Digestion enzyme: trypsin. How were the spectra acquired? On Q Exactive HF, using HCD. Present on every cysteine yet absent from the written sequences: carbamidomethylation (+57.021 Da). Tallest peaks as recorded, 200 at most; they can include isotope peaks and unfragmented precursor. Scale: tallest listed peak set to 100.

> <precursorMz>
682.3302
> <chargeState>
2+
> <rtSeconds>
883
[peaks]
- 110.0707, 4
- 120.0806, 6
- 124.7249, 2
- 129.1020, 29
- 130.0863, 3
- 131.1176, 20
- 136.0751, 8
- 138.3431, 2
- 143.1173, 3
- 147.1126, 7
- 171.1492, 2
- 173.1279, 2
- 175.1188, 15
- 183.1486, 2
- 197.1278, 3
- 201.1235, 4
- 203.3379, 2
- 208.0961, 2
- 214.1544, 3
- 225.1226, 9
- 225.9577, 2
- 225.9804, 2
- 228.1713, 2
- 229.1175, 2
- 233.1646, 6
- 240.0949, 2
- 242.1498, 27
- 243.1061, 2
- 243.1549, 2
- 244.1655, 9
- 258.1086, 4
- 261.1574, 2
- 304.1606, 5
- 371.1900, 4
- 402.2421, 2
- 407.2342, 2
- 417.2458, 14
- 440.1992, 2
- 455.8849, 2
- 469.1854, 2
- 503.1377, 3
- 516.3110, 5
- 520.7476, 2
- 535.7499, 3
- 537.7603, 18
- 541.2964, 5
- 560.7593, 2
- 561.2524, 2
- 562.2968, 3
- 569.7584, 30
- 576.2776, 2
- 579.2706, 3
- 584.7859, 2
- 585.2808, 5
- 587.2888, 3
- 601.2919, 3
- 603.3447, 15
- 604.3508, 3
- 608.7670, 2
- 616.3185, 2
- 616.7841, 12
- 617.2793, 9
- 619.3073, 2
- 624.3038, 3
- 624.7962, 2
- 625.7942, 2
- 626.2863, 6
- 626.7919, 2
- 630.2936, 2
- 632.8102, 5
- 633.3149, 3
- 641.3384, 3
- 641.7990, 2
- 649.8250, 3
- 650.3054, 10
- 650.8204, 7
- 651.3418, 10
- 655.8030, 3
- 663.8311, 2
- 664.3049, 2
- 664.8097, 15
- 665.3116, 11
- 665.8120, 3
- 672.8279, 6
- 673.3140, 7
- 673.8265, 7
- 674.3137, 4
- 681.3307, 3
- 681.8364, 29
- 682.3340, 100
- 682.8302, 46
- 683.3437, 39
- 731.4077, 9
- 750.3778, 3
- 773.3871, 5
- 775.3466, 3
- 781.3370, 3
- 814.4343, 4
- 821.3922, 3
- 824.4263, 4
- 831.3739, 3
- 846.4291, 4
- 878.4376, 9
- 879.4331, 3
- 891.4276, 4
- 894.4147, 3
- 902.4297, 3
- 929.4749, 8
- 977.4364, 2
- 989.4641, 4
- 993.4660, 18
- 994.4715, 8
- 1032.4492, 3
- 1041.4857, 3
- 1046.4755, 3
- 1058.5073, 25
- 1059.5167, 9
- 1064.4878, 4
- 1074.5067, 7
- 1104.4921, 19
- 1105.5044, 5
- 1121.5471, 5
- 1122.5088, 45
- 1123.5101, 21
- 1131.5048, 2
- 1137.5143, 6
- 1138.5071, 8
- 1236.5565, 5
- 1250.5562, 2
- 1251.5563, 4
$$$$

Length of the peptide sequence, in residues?
Peptide length = 11 residues.

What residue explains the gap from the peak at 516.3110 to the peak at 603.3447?
The residue mass of serine (S) is 87.0320, which matches the gap of 87.0337.

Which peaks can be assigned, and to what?
y1: 175.1188
y2: 304.1606
y3: 417.2458
y4: 516.3110
y5: 603.3447
y6: 731.4077
y7: 878.4376
y8: 993.4660
y9: 1122.5088
y10: 1250.5562
b2: 242.1498
b3: 371.1900
y9-CH4SO: 1058.5073
y9-H2O: 1104.4921
y10-H2O 2+: 616.7841
b2-NH3: 225.1226
a2: 214.1544
b2 isotope: 243.1549
y5 isotope: 604.3508
y7 isotope: 879.4331
y8 isotope: 994.4715
y9-CH4SO isotope: 1059.5167
y9-H2O isotope: 1105.5044
y9 isotope: 1123.5101

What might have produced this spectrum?
LQEDM(ox)QSVLER - 99%

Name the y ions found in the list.
y1, y2, y3, y4, y5, y6, y7, y8, y9 and y10.

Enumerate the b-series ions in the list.
b2 and b3.

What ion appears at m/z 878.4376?
At m/z 878.4376 the ion is y7, which denotes the last 7 residues (MQSVLER), charge 1+.

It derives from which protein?
Acyl-CoA-binding domain-containing protein 5 (SMAX5B_001932, A0A2U9CWP8), residues 430 to 440 (other genes whose proteins hold it: 1).